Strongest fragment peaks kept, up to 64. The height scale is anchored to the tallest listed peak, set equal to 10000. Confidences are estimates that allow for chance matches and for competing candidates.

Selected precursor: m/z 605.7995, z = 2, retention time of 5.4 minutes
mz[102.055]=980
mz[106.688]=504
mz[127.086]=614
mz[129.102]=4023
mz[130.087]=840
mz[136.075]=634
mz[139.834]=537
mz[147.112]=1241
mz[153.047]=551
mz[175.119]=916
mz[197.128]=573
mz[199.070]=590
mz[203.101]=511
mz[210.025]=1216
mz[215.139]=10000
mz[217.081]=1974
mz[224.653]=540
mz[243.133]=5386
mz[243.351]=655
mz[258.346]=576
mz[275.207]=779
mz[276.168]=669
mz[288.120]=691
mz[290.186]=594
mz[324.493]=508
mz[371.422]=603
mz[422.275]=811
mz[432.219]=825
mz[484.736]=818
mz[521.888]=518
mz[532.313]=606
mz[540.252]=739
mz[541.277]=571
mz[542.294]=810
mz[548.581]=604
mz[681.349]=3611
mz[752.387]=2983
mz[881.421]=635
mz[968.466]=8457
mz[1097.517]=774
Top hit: LESEASGDFKK
Match confidence: 99%
Molecular formula: C52H83N13O20
Precursor error: -2.7 ppm
From protein: Annexin A7 (nxnA, P24639)
Observed mass: 1209.584 Da
Fragment annotation: 102.055 is imm(E); 129.102 is y1-H2O; 130.087 is y1-NH3; 147.112 is y1; 199.070 is ES-H2O internal; 215.139 is a2; 217.081 is ES internal; 243.133 is b2; 275.207 is y2; 276.168 is FK internal; 288.120 is SEA internal; 422.275 is y3; 432.219 is y8-H2O++; 484.736 is y9++; 540.252 is y10-H2O++; 681.349 is y6; 752.387 is y7; 968.466 is y9; 1097.517 is y10

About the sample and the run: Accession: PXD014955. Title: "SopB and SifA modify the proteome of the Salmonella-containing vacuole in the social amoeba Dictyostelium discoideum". Organisms in this study: Dictyostelium discoideum and Salmonella enterica subsp. enterica serovar Typhimurium str. 14028S. Sample details: fraction: gel slice 5. Protein cleavage by trypsin. Instrument: Q Exactive, HCD.